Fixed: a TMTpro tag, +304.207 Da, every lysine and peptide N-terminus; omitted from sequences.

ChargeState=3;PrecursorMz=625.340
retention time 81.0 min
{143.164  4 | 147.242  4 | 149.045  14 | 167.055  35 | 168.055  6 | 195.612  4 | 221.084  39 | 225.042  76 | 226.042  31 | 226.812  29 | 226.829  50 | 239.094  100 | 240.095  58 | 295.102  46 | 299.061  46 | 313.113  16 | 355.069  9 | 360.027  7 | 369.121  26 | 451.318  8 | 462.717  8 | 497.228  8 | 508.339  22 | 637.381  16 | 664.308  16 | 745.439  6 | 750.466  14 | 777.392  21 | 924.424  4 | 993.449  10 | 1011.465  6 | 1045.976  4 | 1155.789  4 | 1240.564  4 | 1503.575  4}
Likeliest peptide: EDDLM[Oxidation]SILEGK
Confidence: confident
Lower-ranked matches: -
Modified residues: oxidation on M5
Theoretical neutral mass: 1873.0000 Da
Matched intensity: 16%
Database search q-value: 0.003
Source protein: Uncharacterized protein (Bd2369, Q6MKL9)
Observed mass: 1872.998 Da
Termini: one end was not made by the enzyme
Annotated peaks:
451.318	y1
508.339	y2
637.381	y3
664.308	b3
750.466	y4
777.392	b4
924.424	b5
993.449	b6-18
1011.465	b6

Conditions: Digestion protease: trypsin. MS/MS acquired on Orbitrap Fusion Lumos.